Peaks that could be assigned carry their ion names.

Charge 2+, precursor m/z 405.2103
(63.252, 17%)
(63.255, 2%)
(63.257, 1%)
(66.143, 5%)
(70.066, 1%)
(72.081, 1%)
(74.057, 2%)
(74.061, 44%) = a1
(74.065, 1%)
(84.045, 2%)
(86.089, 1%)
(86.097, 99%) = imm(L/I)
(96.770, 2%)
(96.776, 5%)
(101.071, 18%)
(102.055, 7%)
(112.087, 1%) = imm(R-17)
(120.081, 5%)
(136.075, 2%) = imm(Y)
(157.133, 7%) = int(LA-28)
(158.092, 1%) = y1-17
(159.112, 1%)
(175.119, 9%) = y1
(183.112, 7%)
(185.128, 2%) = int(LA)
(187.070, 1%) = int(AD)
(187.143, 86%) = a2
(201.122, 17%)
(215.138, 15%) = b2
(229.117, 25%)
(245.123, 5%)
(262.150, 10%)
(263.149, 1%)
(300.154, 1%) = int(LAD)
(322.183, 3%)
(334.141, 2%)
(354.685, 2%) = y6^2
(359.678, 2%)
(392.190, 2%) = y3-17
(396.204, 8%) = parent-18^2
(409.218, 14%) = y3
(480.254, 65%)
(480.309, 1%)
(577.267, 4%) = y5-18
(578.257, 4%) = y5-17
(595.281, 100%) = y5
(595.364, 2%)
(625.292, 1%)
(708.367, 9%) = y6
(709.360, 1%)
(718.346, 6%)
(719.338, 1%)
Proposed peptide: TLADAYR
Est. probability: 0.75
Also possible: none found
Neutral mass: 808.406 Da

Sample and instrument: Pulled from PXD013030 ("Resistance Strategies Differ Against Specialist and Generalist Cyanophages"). Recorded for this sample: organism: Synechococcus; treatment: cyanophage infection. The proteins underwent trypsin digestion. Instrument: Q Exactive; fragmentation: HCD.